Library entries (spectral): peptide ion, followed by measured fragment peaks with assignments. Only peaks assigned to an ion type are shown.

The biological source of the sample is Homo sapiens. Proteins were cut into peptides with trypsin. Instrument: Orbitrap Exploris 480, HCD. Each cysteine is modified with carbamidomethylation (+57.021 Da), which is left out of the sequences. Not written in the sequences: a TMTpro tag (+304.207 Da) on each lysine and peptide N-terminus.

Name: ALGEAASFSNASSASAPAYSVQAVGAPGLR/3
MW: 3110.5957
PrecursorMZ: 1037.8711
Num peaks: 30
120.081 41 Imm-F
136.076 11 Imm-Y
169.097 18 AP internal
175.119 14 y1
235.107 8 SF internal
305.214 11 tag ion
332.160 9 PAY internal
376.251 21 b1
425.250 16 y4-NH3
442.277 34 y4
489.335 13 b2
513.314 9 y5
570.336 32 y6
669.404 13 y7
675.399 40 b4
740.441 16 y8
746.436 35 b5
817.473 50 b6
868.499 20 y9
886.494 32 b7-H2O
904.505 35 b7
967.565 8 y10
1033.564 11 b8-H2O
1051.575 10 b8
1054.600 18 y11
1138.606 8 b9
1217.663 11 y12
1385.753 100 y14
1456.792 12 y15
1543.822 16 y16
How sure: secure, 99%

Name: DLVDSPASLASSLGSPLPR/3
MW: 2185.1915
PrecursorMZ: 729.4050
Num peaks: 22
169.097 16 PA internal
175.119 19 y1
201.123 20 SL internal
238.119 53 SPA-H2O internal
255.145 33 y2-NH3
256.129 16 SPA internal
272.172 20 y2
305.214 23 tag ion
420.241 21 b1
482.308 20 y4
533.325 36 b2
569.340 20 y5
626.362 63 y6
632.394 37 b3
739.445 20 y7
747.421 58 b4
816.442 42 b5-H2O
826.478 25 y8
834.452 100 b5
913.509 47 y9
984.547 38 y10
1071.564 27 b8-H2O
How sure: secure, 99%

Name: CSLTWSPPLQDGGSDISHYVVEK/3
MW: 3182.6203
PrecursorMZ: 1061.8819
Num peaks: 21
110.071 74 Imm-H
159.091 28 Imm-W
305.214 34 tag ion
436.255 21 PPLQ internal
451.320 63 y1
465.245 35 b1
551.282 29 PPLQD internal
552.278 44 b2
580.362 63 y2
637.366 21 a3
665.361 60 b3
679.431 72 y3
748.398 31 b4-H2O
766.408 96 b4
778.499 63 y4
924.494 29 a5
934.477 25 b5-H2O
941.563 56 y5
952.487 40 b5
1021.504 39 b6-H2O
1039.519 100 b6
How sure: secure, 99%

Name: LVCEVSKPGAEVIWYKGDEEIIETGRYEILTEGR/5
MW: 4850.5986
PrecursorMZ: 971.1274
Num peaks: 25
159.092 16 Imm-W
175.119 28 y1
232.140 75 y2
305.214 43 tag ion
355.161 17 PGAE internal
418.298 47 b1
454.230 14 PGAEV internal
517.367 32 b2
647.841 33 y11²⁺
677.398 14 b3
688.400 16 y6
703.920 16 b7-H2O²⁺
712.925 100 b7²⁺
806.440 36 b4
905.509 24 b5
939.536 23 b12²⁺
954.490 61 y16²⁺
992.536 21 b6
996.077 18 b13²⁺
1040.512 26 y18²⁺
1041.013 36 y18²⁺ M+1
1143.261 45 y27³⁺
1338.196 17 y20²⁺
1431.237 24 y21²⁺
1714.388 29 y27²⁺
How sure: secure, 99%